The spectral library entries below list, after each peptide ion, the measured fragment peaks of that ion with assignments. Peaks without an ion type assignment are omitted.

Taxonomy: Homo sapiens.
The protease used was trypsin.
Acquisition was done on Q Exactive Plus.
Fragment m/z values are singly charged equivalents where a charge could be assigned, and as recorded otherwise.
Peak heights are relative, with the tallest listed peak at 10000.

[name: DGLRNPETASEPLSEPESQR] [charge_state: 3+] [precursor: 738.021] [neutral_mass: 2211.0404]
mz | Relative intensity | Ion
:-: | :-: | :-:
102.055 | 295 | imm E
175.119 | 461 | y1
183.149 | 802 | internal PL-CO
199.071 | 506 | internal SE-H2O
211.144 | 558 | internal PL
217.082 | 109 | internal SE
280.164 | 101 | internal PLS-H2O
298.175 | 116 | internal PLS
308.654 | 316 | y5^2+
314.133 | 117 | internal SEP
433.211 | 307 | b8-H2O^2+
442.213 | 108 | b8^2+
477.733 | 229 | b9^2+
512.244 | 606 | b10-H2O^2+
556.284 | 178 | b5
616.304 | 3594 | y5
634.298 | 208 | b12^2+
732.345 | 139 | precursor-NH3^3+
745.348 | 903 | y6
782.375 | 223 | b7
832.377 | 3076 | y7
936.453 | 751 | b9-H2O
945.458 | 161 | y8
954.457 | 1105 | b9
1024.495 | 745 | y9-H2O
1042.514 | 10000 | y9
1152.531 | 1097 | b11-H2O
1170.534 | 4719 | b11
$$$$
Conf.: firm

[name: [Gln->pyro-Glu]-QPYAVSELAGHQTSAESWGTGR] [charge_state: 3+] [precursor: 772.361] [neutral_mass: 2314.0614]
mz | Relative intensity | Ion
:-: | :-: | :-:
110.072 | 177 | imm H
136.076 | 2161 | imm Y
159.091 | 128 | imm W
181.097 | 157 | a2
195.088 | 113 | internal GH
207.113 | 247 | internal YA-CO
209.092 | 379 | b2
232.140 | 101 | y2
235.108 | 537 | internal YA
330.166 | 113 | internal SEL
333.188 | 122 | y3
344.160 | 1022 | a3
372.155 | 2096 | b3
390.209 | 622 | y4
415.197 | 834 | a4
443.192 | 3518 | b4
514.266 | 728 | a5
542.260 | 1229 | b5
576.288 | 427 | y5
629.292 | 193 | b6
663.321 | 754 | y6
713.823 | 123 | y14-H2O^2+
740.324 | 148 | b7-H2O
792.361 | 449 | y7
863.401 | 406 | y8
871.413 | 116 | b8
950.432 | 764 | y9
1051.479 | 612 | y10
1161.519 | 112 | y11-H2O
1179.536 | 671 | y11
1316.594 | 525 | y12
1355.603 | 190 | y13-H2O
1373.619 | 1315 | y13
1444.658 | 1411 | y14
1539.732 | 132 | y15-H2O
1557.738 | 1245 | y15
1668.776 | 255 | y16-H2O
1686.780 | 903 | y16
1755.798 | 1279 | y17-H2O
1773.813 | 10000 | y17
1854.865 | 522 | y18-H2O
1872.881 | 3284 | y18
1926.897 | 126 | y19-NH3
1943.911 | 1031 | y19
2088.973 | 120 | y20-H2O
2106.983 | 677 | y20
$$$$
Conf.: firm

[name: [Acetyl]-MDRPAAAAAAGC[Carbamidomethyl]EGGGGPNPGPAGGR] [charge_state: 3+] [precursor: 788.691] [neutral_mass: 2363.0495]
mz | Relative intensity | Ion
:-: | :-: | :-:
133.043 | 302 | imm C(cam)
175.119 | 471 | y1
186.087 | 1159 | internal AGG
212.103 | 1002 | internal PN
229.129 | 397 | y5^2+
269.125 | 321 | internal GPN
289.161 | 1115 | y3
290.080 | 296 | internal C[Carbamidomethyl]E
411.713 | 1315 | y9^2+
413.696 | 1101 | b8^2+
449.215 | 1810 | b9^2+
457.252 | 1533 | y5
514.270 | 805 | y6
611.325 | 10000 | y7
684.311 | 459 | b6
755.350 | 1210 | b7
783.020 | 959 | precursor-NH3^3+
822.420 | 1932 | y9
826.386 | 2223 | b8
879.435 | 1090 | y10
897.425 | 2979 | b9
936.463 | 695 | y11
968.454 | 4084 | b10
993.468 | 371 | y12
1025.476 | 1504 | b11
1050.509 | 2485 | y13
1179.542 | 523 | y14
1185.503 | 435 | b12
1396.580 | 374 | y16
1467.624 | 300 | y17
1485.613 | 381 | b16
1542.625 | 905 | b17
$$$$
Conf.: firm